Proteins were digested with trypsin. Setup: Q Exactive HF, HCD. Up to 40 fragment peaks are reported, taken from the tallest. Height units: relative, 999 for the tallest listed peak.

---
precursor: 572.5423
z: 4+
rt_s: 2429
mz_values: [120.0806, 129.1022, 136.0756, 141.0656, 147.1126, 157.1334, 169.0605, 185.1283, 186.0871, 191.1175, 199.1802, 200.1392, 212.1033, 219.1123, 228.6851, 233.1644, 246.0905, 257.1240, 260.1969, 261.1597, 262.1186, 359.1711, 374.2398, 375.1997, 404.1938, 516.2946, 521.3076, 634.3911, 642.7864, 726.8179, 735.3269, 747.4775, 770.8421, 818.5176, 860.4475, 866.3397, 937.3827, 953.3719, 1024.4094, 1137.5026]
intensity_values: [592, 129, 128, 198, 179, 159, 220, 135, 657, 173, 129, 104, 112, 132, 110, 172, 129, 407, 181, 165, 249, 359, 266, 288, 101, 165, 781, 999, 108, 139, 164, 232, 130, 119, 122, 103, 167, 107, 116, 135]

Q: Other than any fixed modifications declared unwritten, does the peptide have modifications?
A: No.

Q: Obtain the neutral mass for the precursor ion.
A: 2286.140 Da, found by subtracting 1.00728 from the m/z and multiplying the difference by 4.

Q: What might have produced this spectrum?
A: ANAFLSPHHYDSEAILFNIK 0.99

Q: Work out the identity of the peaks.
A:
| m/z | ion |
|---|---|
| 147.11 | y1 |
| 260.20 | y2 |
| 374.24 | y3 |
| 521.31 | y4 |
| 261.16 | y4(2+) |
| 634.39 | y5 |
| 747.48 | y6 |
| 818.52 | y7 |
| 186.09 | b2 |
| 257.12 | b3 |
| 404.19 | b4 |
| 735.33 | b13(2+) |
| 770.84 | b14(2+) |
| 129.10 | y1-H2O |
| 169.06 | b2-NH3 |
| 726.82 | b13-NH3(2+) |
| 157.13 | internal AI-CO |
| 185.13 | internal AI |
| 191.12 | internal AF-CO |
| 219.11 | internal AF |
| 262.12 | internal FN |
| 375.20 | internal LFN |
| 120.08 | imm F |
| 136.08 | imm Y |

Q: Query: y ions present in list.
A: y1, y2, y3, y4, y5, y6 and y7.

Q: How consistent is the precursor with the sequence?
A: The calculated m/z equals 572.5431; accordingly, the error equals -1.4 ppm.

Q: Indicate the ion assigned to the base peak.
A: mz=634.3911; ion=y5; description=the last 5 residues (LFNIK), charge 1+